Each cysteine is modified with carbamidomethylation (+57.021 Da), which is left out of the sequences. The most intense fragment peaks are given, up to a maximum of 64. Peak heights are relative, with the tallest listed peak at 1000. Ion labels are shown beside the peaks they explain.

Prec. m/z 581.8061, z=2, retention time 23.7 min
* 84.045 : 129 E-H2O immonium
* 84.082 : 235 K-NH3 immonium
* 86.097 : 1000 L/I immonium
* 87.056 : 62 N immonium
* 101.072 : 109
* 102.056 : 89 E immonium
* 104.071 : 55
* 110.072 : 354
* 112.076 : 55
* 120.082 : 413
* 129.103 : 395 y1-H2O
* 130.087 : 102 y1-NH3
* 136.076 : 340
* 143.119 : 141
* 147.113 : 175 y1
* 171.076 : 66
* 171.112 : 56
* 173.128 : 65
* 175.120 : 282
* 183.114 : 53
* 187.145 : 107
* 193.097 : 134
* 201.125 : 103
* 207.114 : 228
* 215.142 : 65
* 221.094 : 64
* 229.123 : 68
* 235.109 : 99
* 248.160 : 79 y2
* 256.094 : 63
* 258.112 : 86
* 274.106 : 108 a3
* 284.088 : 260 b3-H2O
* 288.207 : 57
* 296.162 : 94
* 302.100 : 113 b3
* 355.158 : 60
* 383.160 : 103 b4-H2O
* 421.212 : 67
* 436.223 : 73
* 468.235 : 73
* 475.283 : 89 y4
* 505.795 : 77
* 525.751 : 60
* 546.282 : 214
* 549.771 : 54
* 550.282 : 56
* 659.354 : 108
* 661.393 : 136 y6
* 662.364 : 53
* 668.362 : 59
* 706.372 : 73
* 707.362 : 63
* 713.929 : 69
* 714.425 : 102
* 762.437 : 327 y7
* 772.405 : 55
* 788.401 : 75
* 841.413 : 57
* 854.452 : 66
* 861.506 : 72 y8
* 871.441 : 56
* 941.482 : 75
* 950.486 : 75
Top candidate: [Formyl]-EGSVTSVNLTK
Confidence: 0.80
Also possible: none close
Precursor neutral mass: 1161.598 Da

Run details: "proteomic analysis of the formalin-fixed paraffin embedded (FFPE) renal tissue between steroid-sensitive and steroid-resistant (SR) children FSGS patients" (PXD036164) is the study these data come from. This one is from Homo sapiens. Proteolysis was carried out with trypsin. The instrument was Q Exactive HF, and the fragmentation method was HCD.